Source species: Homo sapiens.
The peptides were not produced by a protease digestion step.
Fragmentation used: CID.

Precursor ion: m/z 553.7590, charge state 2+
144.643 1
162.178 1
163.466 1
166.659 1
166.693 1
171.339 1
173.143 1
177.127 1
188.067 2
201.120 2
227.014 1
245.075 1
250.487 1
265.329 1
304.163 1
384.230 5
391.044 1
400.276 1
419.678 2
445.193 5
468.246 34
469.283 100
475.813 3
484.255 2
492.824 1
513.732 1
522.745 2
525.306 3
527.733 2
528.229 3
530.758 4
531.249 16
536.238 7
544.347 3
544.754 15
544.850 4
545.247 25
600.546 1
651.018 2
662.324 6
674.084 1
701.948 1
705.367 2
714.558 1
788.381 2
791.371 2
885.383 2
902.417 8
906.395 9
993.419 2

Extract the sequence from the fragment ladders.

At charge 2+, a precursor m/z of 553.7590 gives a neutral mass of 1105.503 Da.

y ladder, read from the C-terminal end, beginning with water plus a proton (19.018):
y? 662.324: +643.306 = an open gap
y? 791.371: +129.047 = E
y? 906.395: +115.024 = D
y? 993.419: +87.024 = S
Subtract the last y ion from the whole peptide (MH+): 113.09 = L/I

b ladder, starting at 1.007 for a proton, read from the N-terminus:
b2 201.120: +200.113 = possibly L/I + S, or T + V
b4 445.193: +244.073 = possibly D + E, or M(+15.99) + P
b? 788.381: +343.188 = an open gap
b? 902.417: +114.036 = N
Interval from the last b ion to the full peptide (MH+ less H2O): 186.08 = W

Partial sequence: LSDE{343.188}NW. Each L may be isoleucine.

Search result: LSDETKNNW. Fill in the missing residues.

The gap of 343.188 is TKN, calculated 343.186.
Whole peptide: calculated 1105.504 Da, measured 1105.503.

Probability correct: 99%
Labelled peaks: 201.120 = b(2)+, 445.193 = b(4)+, 528.229 = b(5)-H2O+, 544.754 = precursor-H2O++, 545.247 = precursor-NH3++, 662.324 = y(5)+, 788.381 = b(7)+, 791.371 = y(6)+, 885.383 = b(8)-NH3+, 902.417 = b(8)+, 906.395 = y(7)+, 993.419 = y(8)+